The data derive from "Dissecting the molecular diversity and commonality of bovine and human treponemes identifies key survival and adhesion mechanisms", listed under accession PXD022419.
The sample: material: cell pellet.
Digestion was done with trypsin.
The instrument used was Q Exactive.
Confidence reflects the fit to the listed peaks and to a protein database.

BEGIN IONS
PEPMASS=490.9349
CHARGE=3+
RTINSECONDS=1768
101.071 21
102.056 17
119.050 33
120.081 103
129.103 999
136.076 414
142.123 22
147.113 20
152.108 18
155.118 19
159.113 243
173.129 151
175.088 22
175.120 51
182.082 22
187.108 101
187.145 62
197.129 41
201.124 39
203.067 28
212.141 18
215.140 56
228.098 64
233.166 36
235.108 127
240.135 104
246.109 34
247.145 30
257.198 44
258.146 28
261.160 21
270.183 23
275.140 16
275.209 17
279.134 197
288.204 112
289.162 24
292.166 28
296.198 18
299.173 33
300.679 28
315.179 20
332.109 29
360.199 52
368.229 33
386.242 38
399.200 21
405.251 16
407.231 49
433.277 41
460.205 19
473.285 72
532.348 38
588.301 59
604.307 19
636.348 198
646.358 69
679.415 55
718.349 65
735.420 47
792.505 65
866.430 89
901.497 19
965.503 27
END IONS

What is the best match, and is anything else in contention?
YKLTVSDEKKPY
ID confidence: very strong

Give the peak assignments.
{"136.076": "Imm-Y", "636.348": "b11-H2O²⁺", "279.134": "y2", "866.430": "y7", "646.358": "y5-H2O", "407.231": "y3", "386.242": "int(EKK)", "368.229": "int(EKK-H2O)", "332.109": "int(SDE)", "292.166": "b2", "965.503": "y8", "182.082": "y1", "460.205": "int(SDEK)", "102.056": "Imm-E", "275.140": "b2-NH3", "405.251": "b3"}
Looks chimeric with: SVLFVGTKK, 2+, precursor 489.81. Ions: y1 147.113, b2 187.108, y2 275.209, y4 433.277, y5 532.348, y6 679.415, y7 792.505